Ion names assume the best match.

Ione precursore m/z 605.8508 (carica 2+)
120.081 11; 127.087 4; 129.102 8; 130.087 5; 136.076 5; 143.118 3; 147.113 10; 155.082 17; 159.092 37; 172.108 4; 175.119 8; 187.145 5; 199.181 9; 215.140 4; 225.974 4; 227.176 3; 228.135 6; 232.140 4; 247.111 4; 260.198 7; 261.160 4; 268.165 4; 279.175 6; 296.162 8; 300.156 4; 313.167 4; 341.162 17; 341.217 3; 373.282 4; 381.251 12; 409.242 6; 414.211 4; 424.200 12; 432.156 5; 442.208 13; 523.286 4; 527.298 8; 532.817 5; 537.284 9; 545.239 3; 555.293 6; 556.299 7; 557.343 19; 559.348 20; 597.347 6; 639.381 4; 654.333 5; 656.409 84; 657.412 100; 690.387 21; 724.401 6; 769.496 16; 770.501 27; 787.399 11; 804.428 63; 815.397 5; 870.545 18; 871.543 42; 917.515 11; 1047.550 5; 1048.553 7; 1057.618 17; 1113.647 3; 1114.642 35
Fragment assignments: 175.119 y1 +R | 232.140 y2 +G | 656.409 y6 | 769.496 y7 +L | 870.545 y8 +T | 1113.647 y10 +GW | 155.082 b2 +PG | 341.162 b3 +W | 442.208 b4 +T | 555.293 b5 +L | 639.381 y6-NH3 | 424.200 b4-H2O | 537.284 b5-H2O | 127.087 a2 | 313.167 a3 | 414.211 a4 | 527.298 a5 | 159.092 imm(W)
Rank 1: PGWTLPITIGR (very high)
Monoisotopic mass: 1209.6870 Da
Precursor mass error: +0.0 ppm
Share of listed intensity explained: 32%
Bonds covered: 7 of 10
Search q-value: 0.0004
Source protein: isocitrate dehydrogenase (NADP(+)) (LOC118302645, A0A8D3CNK2)
Residues: 292-302
Protein's organism: Scophthalmus maximus
Measured neutral mass: 1209.687 Da
Stretches of unproven order: P6-I9

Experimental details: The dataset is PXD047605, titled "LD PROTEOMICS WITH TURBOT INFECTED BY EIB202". organism=Scophthalmus maximus. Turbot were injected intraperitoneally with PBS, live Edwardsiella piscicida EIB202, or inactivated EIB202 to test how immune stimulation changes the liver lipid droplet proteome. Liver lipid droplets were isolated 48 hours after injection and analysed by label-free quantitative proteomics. Recorded for this sample: material: liver lipid droplets; time: 48 hours post-injection; treatment: PBS injection (control). Proteins were subjected to digestion with trypsin. Instrument used: Q Exactive HF. Fragmentation used: HCD.